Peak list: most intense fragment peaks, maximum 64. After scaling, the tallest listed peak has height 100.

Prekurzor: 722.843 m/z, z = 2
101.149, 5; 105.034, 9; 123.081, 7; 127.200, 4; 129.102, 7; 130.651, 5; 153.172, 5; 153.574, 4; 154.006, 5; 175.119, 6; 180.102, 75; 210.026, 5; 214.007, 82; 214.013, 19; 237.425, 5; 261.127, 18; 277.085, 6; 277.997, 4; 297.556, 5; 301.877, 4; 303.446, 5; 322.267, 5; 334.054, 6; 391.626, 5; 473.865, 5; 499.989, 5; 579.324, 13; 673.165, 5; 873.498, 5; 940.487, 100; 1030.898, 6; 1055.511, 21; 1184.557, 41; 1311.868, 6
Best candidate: IM[+15.9949]EDPTYYQLR
Certainty: 99%
Other contenders: none close
PTMs: oxidation on M2
Elemental formula: C64H97N15O21S
Calculated monoisotopic mass: 1443.6704 Da
Bonds covered: 5 of 10
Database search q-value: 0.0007
Protein match: Bicarbonate transport ATP-binding protein CmpD (cmpD, Q55463)
Organism: Synechocystis sp.
Precursor neutral mass: 1443.671 Da
Residues the ladder does not order: I1-M2, P5-Y7, Y8-L10
Ion assignments: 940.49 -> y7+ | 1184.56 -> y9+ | 1055.51 -> y8+ | 261.13 -> b2+ | 579.32 -> y4+ | 175.12 -> y1+

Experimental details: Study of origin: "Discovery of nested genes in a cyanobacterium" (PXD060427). Sample: Synechocystis sp. PCC 6803. The study combined ribosome profiling and deep proteomics to identify nested genes in the cyanobacterium Synechocystis sp. PCC 6803. FLAG-tagged proteins, including nested-gene products and their host-gene products, with sfGFP-FLAG as control, were expressed from a rhamnose-inducible plasmid and subjected to anti-FLAG co-immunoprecipitation in triplicate. The digesting enzyme was trypsin. Instrument of acquisition: Q Exactive HF. Note that fragments of known charge are reported as if singly charged.